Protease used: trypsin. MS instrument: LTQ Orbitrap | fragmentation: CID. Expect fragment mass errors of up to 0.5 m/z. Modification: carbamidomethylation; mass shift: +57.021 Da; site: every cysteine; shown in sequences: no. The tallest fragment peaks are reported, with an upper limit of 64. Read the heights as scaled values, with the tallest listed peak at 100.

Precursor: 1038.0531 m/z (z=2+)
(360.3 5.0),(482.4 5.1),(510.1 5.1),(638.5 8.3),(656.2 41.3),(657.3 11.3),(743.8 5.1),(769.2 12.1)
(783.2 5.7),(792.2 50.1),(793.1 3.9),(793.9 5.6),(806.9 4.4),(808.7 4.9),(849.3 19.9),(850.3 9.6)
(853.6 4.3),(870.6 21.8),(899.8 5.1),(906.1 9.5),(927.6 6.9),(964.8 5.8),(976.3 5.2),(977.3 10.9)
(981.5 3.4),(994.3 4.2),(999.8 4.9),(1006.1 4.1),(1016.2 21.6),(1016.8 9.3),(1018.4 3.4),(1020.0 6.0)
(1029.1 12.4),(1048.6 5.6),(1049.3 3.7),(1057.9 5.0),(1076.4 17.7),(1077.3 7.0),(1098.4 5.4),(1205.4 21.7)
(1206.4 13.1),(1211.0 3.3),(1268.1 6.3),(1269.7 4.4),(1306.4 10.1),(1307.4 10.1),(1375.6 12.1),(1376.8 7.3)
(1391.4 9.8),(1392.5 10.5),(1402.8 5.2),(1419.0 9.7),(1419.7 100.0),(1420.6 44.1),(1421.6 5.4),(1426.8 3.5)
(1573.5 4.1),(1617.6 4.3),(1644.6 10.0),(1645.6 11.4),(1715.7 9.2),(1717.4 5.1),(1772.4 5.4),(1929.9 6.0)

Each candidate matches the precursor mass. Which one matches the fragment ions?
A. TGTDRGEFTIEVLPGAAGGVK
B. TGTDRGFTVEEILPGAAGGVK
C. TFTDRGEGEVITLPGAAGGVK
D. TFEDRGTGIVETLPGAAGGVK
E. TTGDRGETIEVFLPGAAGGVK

TFEDRGTGIVETLPGAAGGVK, candidate D. Matched fragment ions of the b and y series: 10 for A, 10 for B, 13 for C, 20 for D and 10 for E.

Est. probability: 0.99
Fragment ions: y8 656.2, y8 isotope 657.3, y9 769.2, y17^2 792.2, y18^2 or b17-H2O^2 849.3, b20^2 964.8, b9 977.3, y11-H2O 981.5, prec-H2O^2 1029.1, b10 1076.4, b10 isotope 1077.3, y12 1098.4, b11 1205.4, b11 isotope 1206.4, b12 1306.4, b12 isotope 1307.4, b13 1419.7, b13 isotope 1420.6, y16 1426.8, b16 1644.6, b16 isotope 1645.6, b17 1715.7